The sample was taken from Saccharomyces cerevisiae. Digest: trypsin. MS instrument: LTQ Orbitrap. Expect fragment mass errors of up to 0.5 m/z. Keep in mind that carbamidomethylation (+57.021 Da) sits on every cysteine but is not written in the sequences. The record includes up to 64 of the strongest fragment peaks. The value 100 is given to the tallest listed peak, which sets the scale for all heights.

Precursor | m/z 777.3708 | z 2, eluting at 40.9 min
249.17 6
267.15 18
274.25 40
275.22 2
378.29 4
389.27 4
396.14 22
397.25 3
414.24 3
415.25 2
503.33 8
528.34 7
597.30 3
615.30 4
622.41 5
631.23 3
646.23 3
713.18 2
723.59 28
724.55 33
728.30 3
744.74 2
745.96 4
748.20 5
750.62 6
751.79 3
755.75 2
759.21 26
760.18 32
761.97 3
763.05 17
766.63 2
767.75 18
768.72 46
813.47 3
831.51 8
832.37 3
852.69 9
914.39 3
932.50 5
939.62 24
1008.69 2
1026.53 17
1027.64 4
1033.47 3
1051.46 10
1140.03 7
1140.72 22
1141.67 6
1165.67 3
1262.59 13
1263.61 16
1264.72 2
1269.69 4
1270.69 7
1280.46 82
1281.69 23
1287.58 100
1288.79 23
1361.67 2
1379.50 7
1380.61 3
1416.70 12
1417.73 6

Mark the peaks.
b2-H2O (249.17), b2 (267.15), y3-NH3 (378.29), b3-H2O (396.14), b3-H2O isotope (397.25), b3 (414.24), b4 (528.34), b5-H2O (597.30), b5 (615.30), y5 (622.41), y6 (723.59), prec-H2O++ (768.72), b7-H2O (813.47), b7 (831.51), b7 isotope (832.37), y7 (852.69), b8-H2O (914.39), b8 (932.50), y8 (939.62), y9-H2O (1008.69), y9 (1026.53), y10 (1140.72), y11-H2O (1269.69), y11-NH3 (1270.69), y11 (1287.58), y12 (1416.70), y12 isotope (1417.73)

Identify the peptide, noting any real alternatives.
#1 HEFNSSETLNDVR[+6.0201] (confidence 0.99)

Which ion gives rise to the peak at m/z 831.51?
Ion: b7. m/z: 831.51. Corresponds to the first 7 residues (HEFNSSE), charge 1+.

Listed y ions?
y5, y6, y7, y8, y9, y10, y11 and y12.